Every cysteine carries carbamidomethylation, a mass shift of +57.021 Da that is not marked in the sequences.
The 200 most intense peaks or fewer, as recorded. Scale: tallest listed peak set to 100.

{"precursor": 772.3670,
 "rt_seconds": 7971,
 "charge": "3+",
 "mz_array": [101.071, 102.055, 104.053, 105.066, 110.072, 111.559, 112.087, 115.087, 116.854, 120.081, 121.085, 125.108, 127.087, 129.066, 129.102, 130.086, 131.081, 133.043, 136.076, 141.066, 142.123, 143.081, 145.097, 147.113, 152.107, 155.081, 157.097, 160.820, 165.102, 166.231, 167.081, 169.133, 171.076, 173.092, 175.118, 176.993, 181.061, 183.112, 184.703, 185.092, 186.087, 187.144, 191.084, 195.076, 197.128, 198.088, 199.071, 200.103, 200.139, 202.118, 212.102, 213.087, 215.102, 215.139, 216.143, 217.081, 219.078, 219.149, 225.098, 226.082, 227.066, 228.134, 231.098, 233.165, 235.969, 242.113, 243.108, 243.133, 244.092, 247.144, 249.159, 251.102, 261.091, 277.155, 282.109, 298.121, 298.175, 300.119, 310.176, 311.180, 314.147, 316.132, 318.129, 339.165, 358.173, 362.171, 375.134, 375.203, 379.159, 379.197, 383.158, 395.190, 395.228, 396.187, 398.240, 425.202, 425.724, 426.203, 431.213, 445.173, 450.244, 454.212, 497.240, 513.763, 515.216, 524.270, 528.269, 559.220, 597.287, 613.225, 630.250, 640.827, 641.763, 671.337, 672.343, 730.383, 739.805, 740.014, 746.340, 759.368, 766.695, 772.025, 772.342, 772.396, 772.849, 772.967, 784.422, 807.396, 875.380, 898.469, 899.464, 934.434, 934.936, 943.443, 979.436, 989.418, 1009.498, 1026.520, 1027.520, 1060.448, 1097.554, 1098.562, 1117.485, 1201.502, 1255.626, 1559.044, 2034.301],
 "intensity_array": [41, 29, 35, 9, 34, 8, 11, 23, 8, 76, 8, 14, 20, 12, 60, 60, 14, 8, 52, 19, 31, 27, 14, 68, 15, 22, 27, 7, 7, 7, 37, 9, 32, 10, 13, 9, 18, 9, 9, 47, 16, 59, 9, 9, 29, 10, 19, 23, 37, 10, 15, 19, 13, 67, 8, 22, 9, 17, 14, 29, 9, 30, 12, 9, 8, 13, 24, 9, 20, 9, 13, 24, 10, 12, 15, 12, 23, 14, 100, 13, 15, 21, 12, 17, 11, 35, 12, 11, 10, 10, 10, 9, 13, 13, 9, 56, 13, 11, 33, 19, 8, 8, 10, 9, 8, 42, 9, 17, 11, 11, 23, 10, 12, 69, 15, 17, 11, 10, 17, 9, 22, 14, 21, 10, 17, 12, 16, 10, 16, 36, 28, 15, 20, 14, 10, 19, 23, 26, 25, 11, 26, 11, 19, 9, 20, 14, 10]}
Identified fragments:
147.11	y1 +K
310.18	y2 +Y
425.20	y3 +D
524.27	y4 +V
671.34	y5 +F
784.42	y6 +I
898.47	y7 +N
1026.52	y8 +Q
513.76	y8(2+)
1097.55	y9 +A
1255.63	y11 +GT
215.14	b2 +LT
431.21	b4 +TD
528.27	b5 +P
746.34	b7 +SM
875.38	b8 +E
989.42	b9 +N
1060.45	b10 +A
1117.49	b11 +G
129.10	y1-18
130.09	y1-17
1009.50	y8-17
934.43	y17-17(2+)
197.13	b2-18
298.18	b3-18
597.29	b6-18
1201.50	b12-17
187.14	a2
766.70	precursor-17(3+)
129.07	int(AG)
145.10	int(TA-28)
155.08	int(TA-18)
157.10	int(PS-28)
167.08	int(PS-18)
173.09	int(TA)
185.09	int(PS)
186.09	int(NA)
191.08	int(SM-28)
199.07	int(TD-18)
200.10	int(AQ)
200.14	int(NI-28)
213.09	int(DP)
215.10	int(VD)
217.08	int(TD)
219.08	int(SM)
219.15	int(FV-28)
226.08	int(EN-18)
228.13	int(NI)
243.11	int(QN)
244.09	int(EN)
247.14	int(FV)
261.09	int(ME)
282.11	int(DPS-18)
298.12	int(PSM-18)
300.12	int(DPS)
314.15	int(AQN)
316.13	int(PSM)
318.13	int(TTD)
358.17	int(GTAQ)
362.17	int(FVD)
375.13	int(MEN)
375.20	int(NIF)
445.17	int(PSME)
559.22	int(PSMEN)
630.25	int(PSMENA)
101.07	immonium Q
102.06	immonium E
104.05	immonium M
120.08	immonium F
136.08	immonium Y
121.09	immonium F+i
216.14	b2+i
311.18	y2+i
426.20	y3+i
672.34	y5+i
899.46	y7+i
934.94	y17-17(2+)+i
1027.52	y8+i
1098.56	y9+i
Likeliest peptide: LTTDPSMENAGTAQNIFVDYK
Conf.: very strong
Other candidates: none
Precursor mass error: +0.2 ppm | Bonds covered: 17 of 20 | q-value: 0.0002 | Taxon: Brugia malayi | Measured neutral mass: 2314.079 Da | Residues whose order the peaks leave open: L1-T2, T3-D4, S6-M7

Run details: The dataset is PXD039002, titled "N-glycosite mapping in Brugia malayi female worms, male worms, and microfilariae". Species of origin: Brugia malayi. Digestion was done with trypsin. Mass spectrometer: Q Exactive.